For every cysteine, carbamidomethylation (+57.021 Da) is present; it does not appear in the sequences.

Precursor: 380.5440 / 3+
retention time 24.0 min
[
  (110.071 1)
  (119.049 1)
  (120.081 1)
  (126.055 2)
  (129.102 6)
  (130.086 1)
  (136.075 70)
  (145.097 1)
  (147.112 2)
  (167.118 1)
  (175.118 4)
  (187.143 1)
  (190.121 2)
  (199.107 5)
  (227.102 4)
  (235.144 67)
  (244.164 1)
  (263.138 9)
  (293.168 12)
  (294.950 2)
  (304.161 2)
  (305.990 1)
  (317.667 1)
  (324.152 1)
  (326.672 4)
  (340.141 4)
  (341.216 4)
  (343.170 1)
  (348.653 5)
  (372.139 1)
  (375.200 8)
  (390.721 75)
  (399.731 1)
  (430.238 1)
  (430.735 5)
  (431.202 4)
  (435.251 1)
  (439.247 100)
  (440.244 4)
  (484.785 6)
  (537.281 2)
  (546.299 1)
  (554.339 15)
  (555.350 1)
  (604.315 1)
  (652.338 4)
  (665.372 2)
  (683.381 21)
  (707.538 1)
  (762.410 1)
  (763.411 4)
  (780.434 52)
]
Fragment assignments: {"y1+": 147.11, "y2+": 244.16, "y3+": 341.22, "y5+": 554.34, "y6+": 683.38, "y7+": 780.43, "y7++": 390.72, "y8++": 439.25, "y8+++": 293.17, "b2+": 263.14, "y1-H2O+": 129.10, "y1-NH3+": 130.09, "y6-H2O+": 665.37, "y7-NH3+": 763.41, "y8-H2O++": 430.24, "y8-NH3++": 430.74, "a2+": 235.14, "internal PE-CO": 199.11, "internal PE": 227.10, "internal PPE": 324.15, "internal EGR": 343.17, "imm. Y": 136.08}
Ranked matches:
- YVPPEGRPPK (near certain, 99%)
Modified residues: none
Molecular formula: C53H82N14O14
Precursor error: -2.9 ppm
Intensity explained: 86%
Protein match: RPA-related protein RADX (RADX, Q6NSI4)
Location: 729-738
Precursor neutral mass: 1138.610 Da
Order taken from the database: Y1-V2, G6-R7

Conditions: The biological source of the sample is Homo sapiens. Proteins were proteolysed with trypsin. Fragmented by HCD.